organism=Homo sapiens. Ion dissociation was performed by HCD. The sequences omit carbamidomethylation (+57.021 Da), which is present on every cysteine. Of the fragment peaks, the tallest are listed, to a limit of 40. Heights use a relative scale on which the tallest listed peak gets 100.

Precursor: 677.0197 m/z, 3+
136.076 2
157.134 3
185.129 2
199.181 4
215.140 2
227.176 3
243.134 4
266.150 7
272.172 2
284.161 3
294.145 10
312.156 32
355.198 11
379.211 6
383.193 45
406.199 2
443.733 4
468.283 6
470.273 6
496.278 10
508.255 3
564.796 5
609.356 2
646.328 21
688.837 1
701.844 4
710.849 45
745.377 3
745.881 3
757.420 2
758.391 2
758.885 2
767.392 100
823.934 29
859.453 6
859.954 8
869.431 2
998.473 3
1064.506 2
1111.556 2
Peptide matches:
1) [Gln->pyro-Glu]-QSLAIIEYLEEMRPTPR (0.99)
Modified residues: cyclisation to pyroglutamate on the N-terminus
Calculated monoisotopic mass: 2028.0350 Da
Intensity explained: 96%
From protein: Maleylacetoacetate isomerase (GSTZ1, O43708)
Position in protein: 71-87
Species: Homo sapiens
Explained peaks: {"136.076": "immonium Y", "157.134": "internal LA-CO", "185.129": "internal LA", "199.181": "internal II-CO", "215.140": "internal IE-CO", "227.176": "internal II", "243.134": "internal IE", "272.172": "y2+", "284.161": "a3+", "294.145": "b3-H2O+", "312.156": "b3+", "355.198": "a4+", "379.211": "y6++", "383.193": "b4+", "406.199": "internal IEY", "443.733": "y7++", "468.283": "a5+", "470.273": "y4+", "496.278": "b5+", "508.255": "y8++", "564.796": "y9++", "609.356": "b6+", "646.328": "y10++", "701.844": "y11-H2O++", "710.849": "y11++", "757.420": "y6+", "758.391": "y12-H2O++", "758.885": "y12-NH3++", "767.392": "y12++", "823.934": "y13++", "859.453": "y14++", "859.954": "y14++ iso1", "869.431": "y7-NH3+", "998.473": "y8-NH3+", "1111.556": "y9-NH3+"}